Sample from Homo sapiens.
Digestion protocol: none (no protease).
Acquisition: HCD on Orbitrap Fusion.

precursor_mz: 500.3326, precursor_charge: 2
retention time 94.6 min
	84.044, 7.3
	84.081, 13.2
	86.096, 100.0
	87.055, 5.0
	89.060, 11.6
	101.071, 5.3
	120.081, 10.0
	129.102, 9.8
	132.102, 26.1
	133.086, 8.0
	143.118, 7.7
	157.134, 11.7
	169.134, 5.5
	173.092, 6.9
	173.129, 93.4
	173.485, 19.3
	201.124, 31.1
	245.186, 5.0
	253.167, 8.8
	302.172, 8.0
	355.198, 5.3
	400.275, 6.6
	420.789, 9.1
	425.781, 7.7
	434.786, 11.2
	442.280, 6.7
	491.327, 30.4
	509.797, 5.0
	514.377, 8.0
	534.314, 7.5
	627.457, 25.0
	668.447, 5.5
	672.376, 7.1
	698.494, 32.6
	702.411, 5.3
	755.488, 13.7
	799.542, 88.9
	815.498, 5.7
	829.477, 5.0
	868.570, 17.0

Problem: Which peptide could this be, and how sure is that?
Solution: SLTALRLLL
Est. probability: 99%

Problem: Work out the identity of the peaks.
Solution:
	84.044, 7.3 none
	84.081, 13.2 none
	86.096, 100.0 imm. L/I
	87.055, 5.0 none
	89.060, 11.6 none
	101.071, 5.3 none
	120.081, 10.0 none
	129.102, 9.8 none
	132.102, 26.1 y1
	133.086, 8.0 none
	143.118, 7.7 none
	157.134, 11.7 none
	169.134, 5.5 none
	173.092, 6.9 int(TA)
	173.129, 93.4 a2
	173.485, 19.3 none
	201.124, 31.1 b2
	245.186, 5.0 y2
	253.167, 8.8 none
	302.172, 8.0 b3
	355.198, 5.3 b4-H2O
	400.275, 6.6 y7++
	420.789, 9.1 none
	425.781, 7.7 b8-H2O++
	434.786, 11.2 b8++
	442.280, 6.7 int(TALR)
	491.327, 30.4 p-H2O++
	509.797, 5.0 none
	514.377, 8.0 y4
	534.314, 7.5 none
	627.457, 25.0 y5
	668.447, 5.5 none
	672.376, 7.1 none
	698.494, 32.6 y6
	702.411, 5.3 none
	755.488, 13.7 none
	799.542, 88.9 y7
	815.498, 5.7 none
	829.477, 5.0 none
	868.570, 17.0 b8

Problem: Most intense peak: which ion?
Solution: m/z 86.096 is assigned as imm. L/I, that is, the immonium ion of leucine or isoleucine.

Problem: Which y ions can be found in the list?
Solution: y1, y2, y4, y5, y6 and y7.

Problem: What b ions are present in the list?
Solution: b2, b3 and b8.